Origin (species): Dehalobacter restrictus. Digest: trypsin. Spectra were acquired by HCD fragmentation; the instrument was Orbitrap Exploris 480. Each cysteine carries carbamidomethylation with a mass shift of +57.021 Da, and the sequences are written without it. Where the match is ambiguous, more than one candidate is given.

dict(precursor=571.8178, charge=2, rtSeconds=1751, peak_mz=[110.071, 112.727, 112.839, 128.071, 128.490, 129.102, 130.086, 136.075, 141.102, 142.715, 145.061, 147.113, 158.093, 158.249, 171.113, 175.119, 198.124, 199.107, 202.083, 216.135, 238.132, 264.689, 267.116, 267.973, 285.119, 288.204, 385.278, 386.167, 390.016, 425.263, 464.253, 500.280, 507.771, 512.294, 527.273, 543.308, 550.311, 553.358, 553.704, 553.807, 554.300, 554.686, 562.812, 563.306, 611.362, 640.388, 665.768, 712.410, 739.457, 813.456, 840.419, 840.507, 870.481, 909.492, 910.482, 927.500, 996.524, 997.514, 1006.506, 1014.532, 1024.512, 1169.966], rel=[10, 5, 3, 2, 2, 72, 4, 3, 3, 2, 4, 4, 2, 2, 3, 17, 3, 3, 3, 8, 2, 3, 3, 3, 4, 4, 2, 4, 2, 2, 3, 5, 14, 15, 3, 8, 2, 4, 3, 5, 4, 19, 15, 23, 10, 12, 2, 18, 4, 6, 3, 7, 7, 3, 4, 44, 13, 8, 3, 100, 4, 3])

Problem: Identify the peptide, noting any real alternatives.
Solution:
- KSGGTTVSHLR	99%

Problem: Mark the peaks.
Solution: 1014.53 [y10], 927.50 [y9], 563.31 [p-NH3²⁺], 712.41 [y6], 175.12 [y1], 562.81 [p-H2O²⁺], 512.29 [y4], 507.77 [y10²⁺], 996.52 [y10-H2O], 110.07 [H immonium], 611.36 [y5], 997.51 [y10-NH3], 216.14 [b2], 870.48 [y8], 813.46 [y7], 910.48 [y9-NH3], 145.06 [int SG], 288.20 [y2], 198.12 [b2-H2O], 909.49 [y9-H2O], 202.08 [int SGG], 199.11 [b2-NH3], 464.25 [y9²⁺], 425.26 [y3], 158.09 [y1-NH3]

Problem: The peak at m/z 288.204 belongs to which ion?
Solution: m/z 288.204 is labelled y2, which refers to the last 2 residues (LR), charge 1+.

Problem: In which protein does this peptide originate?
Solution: Pyruvate:ferredoxin oxidoreductase (nifJ, A0A857DJY3), residues 466 to 476.